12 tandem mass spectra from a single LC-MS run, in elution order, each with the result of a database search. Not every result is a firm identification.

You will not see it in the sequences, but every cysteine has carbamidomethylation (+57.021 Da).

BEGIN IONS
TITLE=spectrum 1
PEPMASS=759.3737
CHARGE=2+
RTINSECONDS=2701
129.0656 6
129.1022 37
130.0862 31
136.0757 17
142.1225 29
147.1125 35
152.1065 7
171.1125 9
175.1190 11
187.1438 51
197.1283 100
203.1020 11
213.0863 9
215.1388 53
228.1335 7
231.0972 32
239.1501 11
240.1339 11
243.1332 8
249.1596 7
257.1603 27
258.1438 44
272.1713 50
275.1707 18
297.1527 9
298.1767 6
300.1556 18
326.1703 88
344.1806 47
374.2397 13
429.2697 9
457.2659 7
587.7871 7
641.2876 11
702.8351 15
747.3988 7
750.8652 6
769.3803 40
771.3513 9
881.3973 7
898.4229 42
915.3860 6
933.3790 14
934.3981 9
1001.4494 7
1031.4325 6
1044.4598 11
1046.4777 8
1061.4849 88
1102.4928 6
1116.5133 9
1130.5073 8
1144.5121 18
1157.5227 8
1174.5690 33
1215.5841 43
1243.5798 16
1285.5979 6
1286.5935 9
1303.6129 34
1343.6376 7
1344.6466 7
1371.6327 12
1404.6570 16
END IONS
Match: ITEIYEGTSQVQK + a sodium ion in place of a proton (+21.982 Da) (site open) - 90%
Peak annotations: y1-H2O (129.1022), y1-NH3 (130.0862), Y immonium (136.0757), y1 (147.1125), a2 (187.1438), b2-H2O (197.1283), int(TE-CO) (203.1020), int(TE-H2O) (213.0863), b2 (215.1388), int(QV) (228.1335), int(TE) (231.0972), int(EI) (243.1332), y2-H2O (257.1603), y2-NH3 (258.1438), y2 (275.1707), b3-H2O (326.1703), b3 (344.1806), y3 (374.2397), a4 (429.2697), b4 (457.2659), y10++ (587.7871), y12++ (702.8351), y7 (747.3988), parent-NH3++ (750.8652), b6 (771.3513), y8-NH3 (881.3973), y8 (898.4229), y9-NH3 (1044.4598), y9 (1061.4849), a10 (1116.5133), b10 (1144.5121), y10 (1174.5690), a11 (1215.5841), b11 (1243.5798), y11-H2O (1285.5979), y11-NH3 (1286.5935), y11 (1303.6129), a12 (1343.6376), a12 iso1 (1344.6466), b12 (1371.6327), y12 (1404.6570)

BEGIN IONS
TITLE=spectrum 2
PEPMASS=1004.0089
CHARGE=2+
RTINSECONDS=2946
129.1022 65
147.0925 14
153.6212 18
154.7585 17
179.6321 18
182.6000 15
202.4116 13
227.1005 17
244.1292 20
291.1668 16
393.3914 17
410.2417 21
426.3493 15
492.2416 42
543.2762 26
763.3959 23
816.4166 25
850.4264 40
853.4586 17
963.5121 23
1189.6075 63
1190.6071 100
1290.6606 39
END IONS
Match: IDKADTATPEISGTLGGSSGK picked at isotope +2 - 90%
Modified residues: none
Chemical formula: C83H141N23O34
Explained intensity: 76%
Peak annotations: y1-H2O (129.1022), int(DK) (244.1292), y3 (291.1668), b4-H2O (410.2417), y6 (492.2416), b5 (543.2762), y9 (763.3959), b8 (816.4166), y10 (850.4264), y11 (963.5121), y13 (1189.6075), y13 iso1 (1190.6071), y14 (1290.6606)

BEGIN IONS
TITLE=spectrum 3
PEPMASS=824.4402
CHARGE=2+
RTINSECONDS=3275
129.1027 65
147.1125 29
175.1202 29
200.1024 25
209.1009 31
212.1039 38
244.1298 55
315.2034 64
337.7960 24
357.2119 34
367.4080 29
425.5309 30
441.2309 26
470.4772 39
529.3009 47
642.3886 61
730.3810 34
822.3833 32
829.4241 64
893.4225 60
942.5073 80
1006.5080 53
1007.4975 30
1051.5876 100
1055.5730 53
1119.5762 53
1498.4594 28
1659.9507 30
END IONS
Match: KDTALILATGGEGM[Oxidation]VR - 90%
Modified residues: oxidation on M14
Chemical formula: C69H122N20O24S
Explained intensity: 43%
Peak annotations: y1 (175.1202), b2 (244.1298), b5 (529.3009), b6 (642.3886), y8 (822.3833), y9-CH4SO (829.4241), y9 (893.4225), y10-CH4SO (942.5073), y10 (1006.5080), y11 (1119.5762)

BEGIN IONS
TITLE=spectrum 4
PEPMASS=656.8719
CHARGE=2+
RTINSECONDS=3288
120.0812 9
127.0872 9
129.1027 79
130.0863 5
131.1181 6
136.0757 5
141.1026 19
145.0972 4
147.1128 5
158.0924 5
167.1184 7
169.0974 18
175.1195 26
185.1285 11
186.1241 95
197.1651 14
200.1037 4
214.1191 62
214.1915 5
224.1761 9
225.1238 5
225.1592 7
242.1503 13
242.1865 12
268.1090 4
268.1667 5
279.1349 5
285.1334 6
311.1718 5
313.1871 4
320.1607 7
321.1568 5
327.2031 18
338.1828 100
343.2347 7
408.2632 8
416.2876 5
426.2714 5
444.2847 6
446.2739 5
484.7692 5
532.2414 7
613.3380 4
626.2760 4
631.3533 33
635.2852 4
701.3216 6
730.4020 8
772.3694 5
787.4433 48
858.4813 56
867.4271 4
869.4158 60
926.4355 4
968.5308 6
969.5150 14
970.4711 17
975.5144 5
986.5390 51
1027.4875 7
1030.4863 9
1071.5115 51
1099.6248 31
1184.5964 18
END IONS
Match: NVIQAGVGQSLAR - 99%
Modified residues: none
Chemical formula: C55H97N19O18
Explained intensity: 45%
Peak annotations: y1-NH3 (158.0924), y1 (175.1195), int(LA) (185.1285), a2 (186.1241), int(QA) (200.1037), b2 (214.1191), int(IQ) (242.1503), int(IQA) (313.1871), b3 (327.2031), y4 (446.2739), y10-H2O++ (484.7692), y6-H2O (613.3380), y6 (631.3533), y8 (787.4433), y9 (858.4813), y10-H2O (968.5308), y10-NH3 (969.5150), y10 (986.5390), y11 (1099.6248)

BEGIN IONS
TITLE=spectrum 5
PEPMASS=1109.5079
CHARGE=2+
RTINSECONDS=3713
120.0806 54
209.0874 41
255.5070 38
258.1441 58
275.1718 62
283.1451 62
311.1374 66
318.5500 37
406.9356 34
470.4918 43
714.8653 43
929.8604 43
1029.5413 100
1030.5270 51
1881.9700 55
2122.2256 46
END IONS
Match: FYFEDDENKPSNSANAIQK picked at isotope +1 - 60%; or none of these - 40%
Peak annotations: F immonium (120.0806), y2-NH3 (258.1441), y2 (275.1718), a2 (283.1451), b2 (311.1374), y10 (1029.5413)

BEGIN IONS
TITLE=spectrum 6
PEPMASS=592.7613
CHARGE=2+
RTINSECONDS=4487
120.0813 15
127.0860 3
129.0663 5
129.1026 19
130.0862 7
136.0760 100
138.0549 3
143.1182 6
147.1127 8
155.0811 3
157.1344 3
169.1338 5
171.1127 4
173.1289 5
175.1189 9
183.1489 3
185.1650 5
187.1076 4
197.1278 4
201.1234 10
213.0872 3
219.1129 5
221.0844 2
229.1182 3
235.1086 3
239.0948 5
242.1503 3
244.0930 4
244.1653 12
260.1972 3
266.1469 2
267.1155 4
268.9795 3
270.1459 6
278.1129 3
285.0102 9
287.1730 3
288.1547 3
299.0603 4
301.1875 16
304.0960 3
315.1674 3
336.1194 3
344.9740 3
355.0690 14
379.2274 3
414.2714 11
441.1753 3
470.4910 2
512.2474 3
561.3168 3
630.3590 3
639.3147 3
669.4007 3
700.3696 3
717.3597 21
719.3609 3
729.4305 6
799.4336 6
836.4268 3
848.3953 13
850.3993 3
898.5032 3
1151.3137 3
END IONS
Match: DGYMGMDIGPK picked at isotope +1 - 99%
Modified residues: none
Chemical formula: C50H78N12O17S2
Explained intensity: 55%
Peak annotations: int(GP-CO) (127.0860), y1-H2O (129.1026), y1-NH3 (130.0862), Y immonium (136.0760), int(IG-CO) (143.1182), y1 (147.1127), int(GP) (155.0811), int(IG) (171.1127), int(DI-CO) (201.1234), int(DI) (229.1182), y2 (244.1653), y3 (301.1875), int(GMD) (304.0960), b3 (336.1194), y4 (414.2714), y7 (717.3597), y8 (848.3953)

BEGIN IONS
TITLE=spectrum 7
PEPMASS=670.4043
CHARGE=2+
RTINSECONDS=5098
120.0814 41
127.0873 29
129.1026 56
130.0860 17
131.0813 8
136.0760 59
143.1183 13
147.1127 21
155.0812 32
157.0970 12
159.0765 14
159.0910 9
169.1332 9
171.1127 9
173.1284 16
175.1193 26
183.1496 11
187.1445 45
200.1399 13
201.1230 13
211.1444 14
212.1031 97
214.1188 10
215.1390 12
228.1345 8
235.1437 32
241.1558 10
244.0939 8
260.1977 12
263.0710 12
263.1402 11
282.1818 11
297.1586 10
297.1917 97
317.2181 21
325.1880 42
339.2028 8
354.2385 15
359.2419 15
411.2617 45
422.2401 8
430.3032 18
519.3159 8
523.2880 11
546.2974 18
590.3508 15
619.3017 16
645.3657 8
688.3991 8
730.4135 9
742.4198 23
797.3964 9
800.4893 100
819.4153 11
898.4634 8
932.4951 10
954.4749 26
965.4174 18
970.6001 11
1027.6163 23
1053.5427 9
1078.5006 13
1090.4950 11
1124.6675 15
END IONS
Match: TLPGGLPIASATLK picked at isotope +1 - 99%
Modified residues: none
Chemical formula: C61H107N15O18
Explained intensity: 37%
Peak annotations: y1-H2O (129.1026), y1-NH3 (130.0860), y1 (147.1127), a2 (187.1445), int(PGG) (212.1031), b2 (215.1390), int(GGL) (228.1345), y2 (260.1977), int(PIA) (282.1818), int(LPGG) (325.1880), int(PGGLP) (422.2401), y5 (519.3159), y6 (590.3508), y8 (800.4893), y10 (970.6001), y11 (1027.6163), y12 (1124.6675)

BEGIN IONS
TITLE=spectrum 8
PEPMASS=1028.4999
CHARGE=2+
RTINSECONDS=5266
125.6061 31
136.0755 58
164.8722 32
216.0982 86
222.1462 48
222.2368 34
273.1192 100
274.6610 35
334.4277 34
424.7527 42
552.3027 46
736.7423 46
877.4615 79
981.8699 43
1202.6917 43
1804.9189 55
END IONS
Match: NTGLYVQGTEDPEVEYIK picked at isotope +1 - 60%; or none of these - 40%
Peak annotations: Y immonium (136.0755), b2 (216.0982), b3 (273.1192), y4 (552.3027), y7 (877.4615)

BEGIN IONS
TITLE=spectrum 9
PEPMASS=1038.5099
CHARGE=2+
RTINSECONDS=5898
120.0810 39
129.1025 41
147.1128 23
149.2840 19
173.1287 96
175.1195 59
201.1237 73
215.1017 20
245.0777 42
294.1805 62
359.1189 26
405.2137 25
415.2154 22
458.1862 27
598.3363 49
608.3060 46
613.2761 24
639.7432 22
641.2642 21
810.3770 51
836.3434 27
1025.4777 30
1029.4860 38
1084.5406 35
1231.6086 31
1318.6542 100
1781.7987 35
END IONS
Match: SLVDENVSFNKEDFYIR picked at isotope +1 - 90%
Modified residues: none
Chemical formula: C93H139N23O31
Explained intensity: 65%
Peak annotations: F immonium (120.0810), a2 (173.1287), y1 (175.1195), b2 (201.1237), int(VD) (215.1017), int(DE) (245.0777), int(DEN) (359.1189), b4 (415.2154), int(VDEN) (458.1862), y4 (598.3363), b11-H2O++ (608.3060), parent-NH3++ (1029.4860), y8 (1084.5406), y9 (1231.6086), y10 (1318.6542)

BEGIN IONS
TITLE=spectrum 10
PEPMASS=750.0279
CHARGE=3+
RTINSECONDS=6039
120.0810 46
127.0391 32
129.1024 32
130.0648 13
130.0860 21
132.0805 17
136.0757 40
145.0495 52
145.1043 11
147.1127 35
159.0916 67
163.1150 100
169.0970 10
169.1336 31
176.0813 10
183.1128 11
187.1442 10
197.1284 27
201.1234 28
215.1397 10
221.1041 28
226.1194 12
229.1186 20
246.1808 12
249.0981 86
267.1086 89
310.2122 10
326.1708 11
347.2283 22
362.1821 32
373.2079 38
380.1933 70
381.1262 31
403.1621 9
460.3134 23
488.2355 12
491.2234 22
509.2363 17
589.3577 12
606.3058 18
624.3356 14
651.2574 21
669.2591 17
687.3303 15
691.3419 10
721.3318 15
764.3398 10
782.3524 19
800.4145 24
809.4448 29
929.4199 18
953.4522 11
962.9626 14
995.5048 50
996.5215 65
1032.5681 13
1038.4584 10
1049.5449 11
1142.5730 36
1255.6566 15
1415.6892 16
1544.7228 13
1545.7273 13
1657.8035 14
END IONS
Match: FSDIVEGKTFQEKM[Oxidation]DEATR picked at isotope +1 - 35%; or KGNCWDNSVM[Oxidation]ERFFLSLK picked at isotope +1 - 20%; or none of these - 45%
Peak annotations under the best match: F immonium (120.0810), b6 (691.3419)

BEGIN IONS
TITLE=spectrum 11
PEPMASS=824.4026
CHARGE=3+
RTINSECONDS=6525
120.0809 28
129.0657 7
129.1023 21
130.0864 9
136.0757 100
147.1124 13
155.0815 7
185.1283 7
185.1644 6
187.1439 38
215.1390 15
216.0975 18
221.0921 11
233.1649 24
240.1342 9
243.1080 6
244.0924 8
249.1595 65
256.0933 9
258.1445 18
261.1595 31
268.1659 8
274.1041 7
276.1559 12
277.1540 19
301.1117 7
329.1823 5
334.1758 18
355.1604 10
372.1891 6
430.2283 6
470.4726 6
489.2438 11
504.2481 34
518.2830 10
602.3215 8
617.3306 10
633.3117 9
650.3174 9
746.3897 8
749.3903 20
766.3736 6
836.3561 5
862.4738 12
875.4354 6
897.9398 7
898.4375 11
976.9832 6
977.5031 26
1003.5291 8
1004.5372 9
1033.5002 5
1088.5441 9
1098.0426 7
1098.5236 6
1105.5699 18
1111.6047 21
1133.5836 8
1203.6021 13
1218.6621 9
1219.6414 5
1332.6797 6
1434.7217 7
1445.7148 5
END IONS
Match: IYGADGVTFTNQAEKEIDELEK picked at isotope +1 - 99%
Modified residues: none
Chemical formula: C108H168N26O40
Explained intensity: 52%
Peak annotations: F immonium (120.0809), int(GA) (129.0657), y1-H2O (129.1023), y1-NH3 (130.0864), Y immonium (136.0757), y1 (147.1124), int(TN) (216.0975), int(YG) (221.0921), int(NQ) (243.1080), int(GAD) (244.0924), a2 (249.1595), y2-H2O (258.1445), y2 (276.1559), b2 (277.1540), int(GADG) (301.1117), int(AEK) (329.1823), b3 (334.1758), y4 (518.2830), y5 (633.3117), y6 (746.3897), y7 (875.4354), y15++ (897.9398), y15++ iso1 (898.4375), y8 (1003.5291), y8 iso1 (1004.5372), y18++ (1033.5002), b20++ (1098.0426), y10 (1203.6021), y12 (1445.7148)

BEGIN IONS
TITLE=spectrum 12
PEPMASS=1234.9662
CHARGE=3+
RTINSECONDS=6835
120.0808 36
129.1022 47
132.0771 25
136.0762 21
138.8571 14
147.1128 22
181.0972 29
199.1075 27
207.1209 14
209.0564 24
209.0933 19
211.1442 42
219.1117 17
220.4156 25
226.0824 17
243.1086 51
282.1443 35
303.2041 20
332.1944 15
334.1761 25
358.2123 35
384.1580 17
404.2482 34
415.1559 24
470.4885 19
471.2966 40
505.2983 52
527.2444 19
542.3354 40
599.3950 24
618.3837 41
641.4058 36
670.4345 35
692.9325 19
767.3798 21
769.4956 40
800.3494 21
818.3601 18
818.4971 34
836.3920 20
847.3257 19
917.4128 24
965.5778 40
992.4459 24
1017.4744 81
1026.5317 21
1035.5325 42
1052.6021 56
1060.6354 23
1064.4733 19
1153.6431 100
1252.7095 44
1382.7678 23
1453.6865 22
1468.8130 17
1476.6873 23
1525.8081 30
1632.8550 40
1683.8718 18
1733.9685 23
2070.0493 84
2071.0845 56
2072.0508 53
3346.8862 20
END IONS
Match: NQGDASGYAKPLFIAVPTTSGTGSEVTSFSIITTGVK picked at isotope +1 - 99%
Modified residues: none
Chemical formula: C164H261N41O56
Explained intensity: 60%
Peak annotations: F immonium (120.0808), y1-H2O (129.1022), Y immonium (136.0762), y1 (147.1128), int(PT-H2O) (181.0972), int(PT) (199.1075), int(PL) (211.1442), b2-NH3 (226.0824), b2 (243.1086), y3 (303.2041), int(FIA) (332.1944), int(PLF) (358.2123), y4 (404.2482), b4 (415.1559), int(PLFI) (471.2966), y5 (505.2983), int(PLFIA) (542.3354), y6 (618.3837), int(PLFIAV) (641.4058), b15++ (767.3798), y8 (818.4971), b9-NH3 (847.3257), y9 (965.5778), b10 (992.4459), y21-H2O++ (1026.5317), y21++ (1035.5325), y10 (1052.6021), y11 (1153.6431), y12 (1252.7095), y14 (1468.8130), y15 (1525.8081), b16 (1632.8550), y17 (1683.8718), y21 (2070.0493)

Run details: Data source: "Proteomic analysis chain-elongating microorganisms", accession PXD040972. Conditions of this sample: organism: Clostridium kluyveri-dominated enrichment culture; material: cell pellet; medium: mineral medium. Proteolysis: trypsin. Instrument: Q Exactive, HCD.